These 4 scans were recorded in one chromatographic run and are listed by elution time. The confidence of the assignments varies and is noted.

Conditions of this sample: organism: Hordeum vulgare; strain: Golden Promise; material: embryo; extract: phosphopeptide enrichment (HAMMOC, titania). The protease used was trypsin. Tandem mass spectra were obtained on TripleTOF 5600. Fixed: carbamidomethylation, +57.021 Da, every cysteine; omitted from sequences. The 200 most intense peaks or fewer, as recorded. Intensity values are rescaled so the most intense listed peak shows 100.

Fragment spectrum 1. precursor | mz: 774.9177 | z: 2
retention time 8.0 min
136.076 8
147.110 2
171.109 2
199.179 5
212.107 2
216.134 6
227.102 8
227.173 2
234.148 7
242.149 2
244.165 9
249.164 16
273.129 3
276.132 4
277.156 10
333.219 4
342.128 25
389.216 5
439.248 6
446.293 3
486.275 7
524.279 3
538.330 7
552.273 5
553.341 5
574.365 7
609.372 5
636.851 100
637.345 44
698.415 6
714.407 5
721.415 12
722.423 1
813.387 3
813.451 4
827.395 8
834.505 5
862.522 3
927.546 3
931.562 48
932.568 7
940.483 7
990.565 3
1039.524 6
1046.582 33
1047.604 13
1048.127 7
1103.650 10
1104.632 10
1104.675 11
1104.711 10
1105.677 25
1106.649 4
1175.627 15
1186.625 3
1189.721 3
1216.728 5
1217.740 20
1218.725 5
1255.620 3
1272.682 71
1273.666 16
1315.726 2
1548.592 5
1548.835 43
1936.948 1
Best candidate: YLPEDPLFQLVSK (very strong)
Theoretical neutral mass: 1547.8235 Da
Cleavages seen: 11 of 12
Residues whose order the peaks leave open: Y1-L2
Fragment matches: 636.851 [y11++], 1272.682 [y11], 931.562 [y8], 1548.835 [parent], 1046.582 [y9], 342.128 [int(PED)], 249.164 [a2], 1175.627 [y10], 721.415 [y6], 277.156 [b2], 227.102 [int(PE)], 136.076 [immonium Y], 234.148 [y2], 486.275 [int(PLFQ)], 574.365 [y5], 932.568 [y8 iso1], 216.134 [y2-H2O], 389.216 [int(LFQ)], 834.505 [y7], 276.132 [int(FQ)], 333.219 [y3], 446.293 [y4], 147.110 [y1], 242.149 [int(QL)], 722.423 [y6 iso1]

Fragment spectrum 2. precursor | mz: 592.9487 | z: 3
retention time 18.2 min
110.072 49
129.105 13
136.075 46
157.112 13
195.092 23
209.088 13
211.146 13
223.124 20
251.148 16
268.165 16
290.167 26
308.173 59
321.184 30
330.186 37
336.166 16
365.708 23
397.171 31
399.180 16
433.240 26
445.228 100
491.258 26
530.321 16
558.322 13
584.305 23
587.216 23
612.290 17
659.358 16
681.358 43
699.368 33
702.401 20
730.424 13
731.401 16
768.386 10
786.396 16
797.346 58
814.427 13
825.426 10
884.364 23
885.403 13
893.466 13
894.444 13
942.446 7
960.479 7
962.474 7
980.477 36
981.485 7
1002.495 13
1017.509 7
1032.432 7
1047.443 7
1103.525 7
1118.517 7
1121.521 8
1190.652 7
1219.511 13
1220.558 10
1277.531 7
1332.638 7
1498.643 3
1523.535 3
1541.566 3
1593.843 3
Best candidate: HGIHITAYSPLGSS[+79.9663]EK (weak); alternatively HGIHITAYSPLGS[+79.9663]SEK (weak)
Fragment matches for the first candidate: 445.228 [b4], 308.173 [b3], 797.346 [y7], 110.072 [immonium H], 136.075 [immonium Y], 330.186 [b6++], 980.477 [b9], 699.368 [y7-H3PO4], 321.184 [b6-H2O++], 290.167 [b3-H2O], 195.092 [b2], 365.708 [b7++], 587.216 [y5], 884.364 [y8], 268.165 [int(PLG)], 399.180 [y7++], 530.321 [a5], 659.358 [b6], 786.396 [y8-H3PO4], 558.322 [b5], 211.146 [int(PL)], 893.466 [b8], 1219.511 [y11], 1047.443 [y9], 962.474 [b9-H2O], 981.485 [b9 iso1], 1190.652 [b11], 1332.638 [y12]

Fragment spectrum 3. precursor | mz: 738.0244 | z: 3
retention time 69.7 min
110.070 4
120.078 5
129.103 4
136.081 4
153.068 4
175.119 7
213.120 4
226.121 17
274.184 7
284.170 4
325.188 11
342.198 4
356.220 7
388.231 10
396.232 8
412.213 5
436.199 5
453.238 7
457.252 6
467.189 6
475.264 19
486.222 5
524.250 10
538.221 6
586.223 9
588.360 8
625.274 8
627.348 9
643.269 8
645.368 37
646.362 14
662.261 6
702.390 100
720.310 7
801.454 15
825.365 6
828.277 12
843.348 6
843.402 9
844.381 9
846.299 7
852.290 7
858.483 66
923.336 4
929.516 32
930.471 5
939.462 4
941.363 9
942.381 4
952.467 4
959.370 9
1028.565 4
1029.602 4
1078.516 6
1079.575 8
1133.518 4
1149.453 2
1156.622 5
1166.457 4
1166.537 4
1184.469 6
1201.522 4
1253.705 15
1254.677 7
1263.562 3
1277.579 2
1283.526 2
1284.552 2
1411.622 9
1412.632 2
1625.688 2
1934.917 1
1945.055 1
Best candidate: SSSTS[+79.9663]SAASLPGAVAGVGGISNVR (very weak); alternatively SS[+79.9663]STSSAASLPGAVAGVGGISNVR (very weak); alternatively SSS[+79.9663]TSSAASLPGAVAGVGGISNVR (very weak); alternatively SSSTSS[+79.9663]AASLPGAVAGVGGISNVR (very weak)
Fragment matches for the first candidate: 702.390 [y7], 858.483 [y9], 645.368 [y6], 929.516 [y10], 475.264 [y4], 226.121 [int(PGA)], 801.454 [y8], 1253.705 [y14], 828.277 [b9-H2O], 325.188 [int(PGAV)], 388.231 [y3], 1411.622 [b16], 941.363 [b10-H2O], 627.348 [y14++], 959.370 [b10], 846.299 [b9], 175.119 [y1], 274.184 [y2], 1184.469 [b13], 457.252 [y4-H2O], 1156.622 [y13], 1028.565 [y11], 1166.457 [b13-H2O], 1283.526 [b14], 1412.632 [b16 iso1]

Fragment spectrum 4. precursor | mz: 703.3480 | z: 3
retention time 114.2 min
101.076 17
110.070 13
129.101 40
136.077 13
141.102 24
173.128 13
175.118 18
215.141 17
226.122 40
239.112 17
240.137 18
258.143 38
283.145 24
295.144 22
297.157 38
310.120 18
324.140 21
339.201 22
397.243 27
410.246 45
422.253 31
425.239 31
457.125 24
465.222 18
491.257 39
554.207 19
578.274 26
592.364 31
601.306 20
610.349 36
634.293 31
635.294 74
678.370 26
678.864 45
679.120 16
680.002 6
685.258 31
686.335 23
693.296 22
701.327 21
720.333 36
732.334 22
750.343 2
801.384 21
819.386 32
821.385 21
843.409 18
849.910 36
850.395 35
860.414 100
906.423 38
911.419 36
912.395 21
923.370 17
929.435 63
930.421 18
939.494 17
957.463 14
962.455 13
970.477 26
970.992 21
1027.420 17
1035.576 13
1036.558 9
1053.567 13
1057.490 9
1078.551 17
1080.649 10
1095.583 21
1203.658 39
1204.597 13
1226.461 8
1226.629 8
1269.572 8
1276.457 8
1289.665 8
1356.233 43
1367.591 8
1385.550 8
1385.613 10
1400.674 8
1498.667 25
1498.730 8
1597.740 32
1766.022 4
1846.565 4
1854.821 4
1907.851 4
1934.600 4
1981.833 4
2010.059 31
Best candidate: APQITVITEKS[+79.9663]PQGSSQEK (very strong)
Theoretical neutral mass: 2107.0198 Da
Cleavages seen: 11 of 18
Residues whose order the peaks leave open: A1-P2, T8-K10, P12-Q13, S16-K19
Fragment matches: 860.414 [y8], 635.294 [y6], 929.435 [y9-H3PO4], 410.246 [b4], 491.257 [y4], 258.143 [y2-H2O], 297.157 [b3], 610.349 [b6], 849.910 [y15++], 1597.740 [y14], 970.477 [y17++], 578.274 [y5], 1498.667 [y13], 141.102 [a2], 339.201 [int(PQI)], 693.296 [y12++], 465.222 [y9-H3PO4++], 1027.420 [y9], 1385.613 [y12], 1367.591 [y12-H2O]